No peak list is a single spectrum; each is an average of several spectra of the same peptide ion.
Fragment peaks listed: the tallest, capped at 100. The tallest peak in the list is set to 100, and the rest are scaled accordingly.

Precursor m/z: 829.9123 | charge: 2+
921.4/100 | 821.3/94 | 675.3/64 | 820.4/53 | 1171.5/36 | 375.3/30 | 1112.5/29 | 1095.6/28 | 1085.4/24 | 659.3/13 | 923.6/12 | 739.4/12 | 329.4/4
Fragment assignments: 375.3 -> y3 +NNK, 675.3 -> y6 +QGD, 921.4 -> y8 +VF, 1171.5 -> y10 +SY, 1112.5 -> b9, 1095.6 -> b9-NH3, 821.3 -> prec-H2O++
Match: IFLNSYVFQGDNNK (90%)
Elemental formula: C76H111N19O23 | Calculated monoisotopic mass: 1657.8100 Da | Order not fixed by the main ion series: I1-N4, S5-Y6, V7-F8, G10-D11, N12-K14

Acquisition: Sample organism: Plasmodium falciparum. The fragments were produced by CID. Expect fragment mass errors of up to 0.5 m/z.